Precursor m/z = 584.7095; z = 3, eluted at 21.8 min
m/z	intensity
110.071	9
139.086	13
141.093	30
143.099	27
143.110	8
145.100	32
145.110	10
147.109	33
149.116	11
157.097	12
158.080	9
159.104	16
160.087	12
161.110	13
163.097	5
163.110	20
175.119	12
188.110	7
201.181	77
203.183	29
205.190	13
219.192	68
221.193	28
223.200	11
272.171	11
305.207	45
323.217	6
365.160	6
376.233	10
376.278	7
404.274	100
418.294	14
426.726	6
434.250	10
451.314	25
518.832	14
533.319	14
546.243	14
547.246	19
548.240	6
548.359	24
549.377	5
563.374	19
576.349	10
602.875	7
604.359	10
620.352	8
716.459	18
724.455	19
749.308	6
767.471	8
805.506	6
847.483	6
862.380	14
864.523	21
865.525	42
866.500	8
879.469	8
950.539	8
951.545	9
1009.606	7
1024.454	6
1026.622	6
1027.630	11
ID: [iTRAQ8plex]-VEAK[iTRAQ8plex]PAPK[iTRAQ8plex] - 98%
Modified residues: an iTRAQ 8-plex tag on the N-terminus, an iTRAQ 8-plex tag on K4 and an iTRAQ 8-plex tag on K8 | Theoretical neutral mass: 1751.1073 Da | Mass error: -0.4 ppm | Share of listed intensity explained: 20% | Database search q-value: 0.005 | Organism: Penaeus vannamei | Order not fixed by the main ion series: P5-A6
Fragment matches: {"451.314": "y1", "548.359": "y2", "716.459": "y4", "404.274": "b1", "533.319": "b2", "604.359": "b3", "518.832": "b4++", "602.875": "b6++", "376.278": "a1"}

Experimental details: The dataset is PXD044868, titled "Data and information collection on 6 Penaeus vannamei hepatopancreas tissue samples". Organism(s): Penaeus vannamei. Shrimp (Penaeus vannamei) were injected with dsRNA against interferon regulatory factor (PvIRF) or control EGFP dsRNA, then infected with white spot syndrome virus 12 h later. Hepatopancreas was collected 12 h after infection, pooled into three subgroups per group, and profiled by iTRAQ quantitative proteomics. The protein sample was treated with trypsin for digestion. MS used: Q Exactive HF.